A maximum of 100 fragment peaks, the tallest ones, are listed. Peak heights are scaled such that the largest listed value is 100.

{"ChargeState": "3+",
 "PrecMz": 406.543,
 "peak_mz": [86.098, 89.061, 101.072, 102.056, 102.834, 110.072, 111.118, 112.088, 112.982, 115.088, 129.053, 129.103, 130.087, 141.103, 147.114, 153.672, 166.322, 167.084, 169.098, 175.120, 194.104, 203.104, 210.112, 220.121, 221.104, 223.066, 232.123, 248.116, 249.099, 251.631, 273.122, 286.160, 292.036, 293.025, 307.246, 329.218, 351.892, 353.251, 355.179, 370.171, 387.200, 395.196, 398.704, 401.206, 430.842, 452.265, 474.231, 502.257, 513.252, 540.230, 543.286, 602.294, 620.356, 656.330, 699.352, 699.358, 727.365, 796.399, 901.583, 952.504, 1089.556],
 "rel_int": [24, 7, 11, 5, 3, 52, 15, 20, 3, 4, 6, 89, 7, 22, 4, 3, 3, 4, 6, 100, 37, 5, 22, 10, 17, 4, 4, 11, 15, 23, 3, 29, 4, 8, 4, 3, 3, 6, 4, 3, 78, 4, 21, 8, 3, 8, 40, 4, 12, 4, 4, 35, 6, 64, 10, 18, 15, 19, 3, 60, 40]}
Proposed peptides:
#1 QHRPPGASPDR (high, 99%)
Chemical formula: C50H80N20O16; Calculated monoisotopic mass: 1216.6061 Da; Matched intensity: 64%; Cleavages seen: 8 of 10; Measured neutral mass: 1216.607 Da; Peptide ends: one end was not made by the enzyme; Residues whose order the peaks leave open: G6-A7, P9-D10
Peak assignments: 175.120 y1, 387.200 y3, 194.104 y3++, 474.231 y4, 602.294 y6, 699.352 y7, 796.399 y8, 398.704 y8++, 952.504 y9, 1089.556 y10, 273.122 y2-NH3, 370.171 y3-NH3, 248.116 b2-H2O, 249.099 b2-NH3, 203.104 b3-NH3++, 502.257 b4-NH3, 251.631 b4-NH3++, 656.330 b6-NH3, 727.365 b7-NH3, 513.252 b10-H2O++, 101.072 a1, 110.072 immonium H, 112.088 immonium R-NH3

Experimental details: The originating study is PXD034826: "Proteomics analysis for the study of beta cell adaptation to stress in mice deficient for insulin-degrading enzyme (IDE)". The sample analysed here came from Mus musculus. Recorded for this sample: strain: NOD; material: pancreatic islets. Proteolytic enzyme: trypsin. Measured on timsTOF. Fragments with a clear isotope pattern were recalculated as singly charged ions.